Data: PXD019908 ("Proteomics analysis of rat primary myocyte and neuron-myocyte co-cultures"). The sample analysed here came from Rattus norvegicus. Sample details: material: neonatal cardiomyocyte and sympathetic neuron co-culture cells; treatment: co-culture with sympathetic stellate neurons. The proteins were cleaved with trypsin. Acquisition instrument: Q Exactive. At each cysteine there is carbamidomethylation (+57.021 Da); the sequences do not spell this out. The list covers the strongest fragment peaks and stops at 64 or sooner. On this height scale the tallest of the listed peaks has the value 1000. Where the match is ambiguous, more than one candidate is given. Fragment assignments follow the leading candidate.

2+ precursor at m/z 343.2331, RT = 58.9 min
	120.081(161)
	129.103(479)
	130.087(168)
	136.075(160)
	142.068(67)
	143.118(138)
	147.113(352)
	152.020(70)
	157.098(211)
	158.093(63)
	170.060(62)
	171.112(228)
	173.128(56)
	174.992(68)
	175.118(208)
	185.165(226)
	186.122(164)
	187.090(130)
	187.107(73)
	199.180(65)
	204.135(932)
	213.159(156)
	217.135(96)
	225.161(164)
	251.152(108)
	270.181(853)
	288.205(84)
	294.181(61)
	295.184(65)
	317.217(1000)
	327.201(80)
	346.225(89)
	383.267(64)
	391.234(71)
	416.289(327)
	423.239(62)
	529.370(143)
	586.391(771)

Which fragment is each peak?
y(1) at 147.113, y(2) at 204.135, y(3) at 317.217, y(4) at 416.289, y(5) at 529.370, y(6) at 586.391, b(2) at 157.098, b(3) at 270.181, y(1)-NH3 at 130.087, y(2)-H2O at 186.122, y(2)-NH3 at 187.107, a(2) at 129.103, internal GL-CO at 143.118, internal GL at 171.112, internal LV-CO at 185.165, internal LV at 213.159, internal GLVI at 383.267

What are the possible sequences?
VGLVIGK
Confidence: confident, 99%

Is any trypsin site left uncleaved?
None were missed.

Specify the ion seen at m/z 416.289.
The peak at m/z 416.289 is assigned to y(4), which represents the last 4 residues (VIGK), charge 1+.